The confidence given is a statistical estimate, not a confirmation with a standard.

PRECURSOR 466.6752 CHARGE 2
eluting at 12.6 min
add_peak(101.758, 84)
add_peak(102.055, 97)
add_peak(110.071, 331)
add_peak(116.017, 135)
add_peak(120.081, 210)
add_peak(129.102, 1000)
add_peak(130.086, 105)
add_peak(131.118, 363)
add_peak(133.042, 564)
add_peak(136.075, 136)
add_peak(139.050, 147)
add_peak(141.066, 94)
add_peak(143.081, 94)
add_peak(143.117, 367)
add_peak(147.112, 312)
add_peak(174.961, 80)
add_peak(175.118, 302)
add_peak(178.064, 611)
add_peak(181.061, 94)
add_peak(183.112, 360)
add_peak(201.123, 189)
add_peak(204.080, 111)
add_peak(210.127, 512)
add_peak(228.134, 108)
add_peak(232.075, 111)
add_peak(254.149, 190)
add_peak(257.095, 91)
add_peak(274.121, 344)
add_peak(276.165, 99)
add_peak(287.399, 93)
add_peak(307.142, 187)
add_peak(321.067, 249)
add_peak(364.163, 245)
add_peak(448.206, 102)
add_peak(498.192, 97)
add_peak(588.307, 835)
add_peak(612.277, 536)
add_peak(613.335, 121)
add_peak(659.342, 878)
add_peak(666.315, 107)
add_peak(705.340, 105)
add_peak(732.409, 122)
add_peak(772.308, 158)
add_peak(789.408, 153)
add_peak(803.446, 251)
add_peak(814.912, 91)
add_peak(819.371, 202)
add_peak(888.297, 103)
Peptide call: C[+57.0215]C[+57.0215]FTGC[+57.0215]K, probability 98%
Theoretical neutral mass: 931.3350 Da
Precursor mass error: +0.9 ppm
Explained intensity: 30%
Measured neutral mass: 931.336 Da
Residues the ladder does not order: F3-T4
Interpreted peaks:
add_peak(101.758, 84) [n/a]
add_peak(102.055, 97) [n/a]
add_peak(110.071, 331) [n/a]
add_peak(116.017, 135) [n/a]
add_peak(120.081, 210) [imm(F)]
add_peak(129.102, 1000) [y1-H2O]
add_peak(130.086, 105) [y1-NH3]
add_peak(131.118, 363) [n/a]
add_peak(133.042, 564) [a1]
add_peak(136.075, 136) [n/a]
add_peak(139.050, 147) [n/a]
add_peak(141.066, 94) [n/a]
add_peak(143.081, 94) [n/a]
add_peak(143.117, 367) [n/a]
add_peak(147.112, 312) [y1]
add_peak(174.961, 80) [n/a]
add_peak(175.118, 302) [n/a]
add_peak(178.064, 611) [n/a]
add_peak(181.061, 94) [n/a]
add_peak(183.112, 360) [n/a]
add_peak(201.123, 189) [n/a]
add_peak(204.080, 111) [n/a]
add_peak(210.127, 512) [n/a]
add_peak(228.134, 108) [n/a]
add_peak(232.075, 111) [n/a]
add_peak(254.149, 190) [n/a]
add_peak(257.095, 91) [n/a]
add_peak(274.121, 344) [n/a]
add_peak(276.165, 99) [n/a]
add_peak(287.399, 93) [n/a]
add_peak(307.142, 187) [y2]
add_peak(321.067, 249) [b2]
add_peak(364.163, 245) [y3]
add_peak(448.206, 102) [n/a]
add_peak(498.192, 97) [n/a]
add_peak(588.307, 835) [n/a]
add_peak(612.277, 536) [y5]
add_peak(613.335, 121) [n/a]
add_peak(659.342, 878) [n/a]
add_peak(666.315, 107) [n/a]
add_peak(705.340, 105) [n/a]
add_peak(732.409, 122) [n/a]
add_peak(772.308, 158) [y6]
add_peak(789.408, 153) [n/a]
add_peak(803.446, 251) [n/a]
add_peak(814.912, 91) [n/a]
add_peak(819.371, 202) [n/a]
add_peak(888.297, 103) [n/a]

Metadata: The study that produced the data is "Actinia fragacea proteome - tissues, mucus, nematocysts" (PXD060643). Origin (species): Actinia fragacea. The protease here was trypsin. The experiment used Q Exactive HF as its mass spectrometer.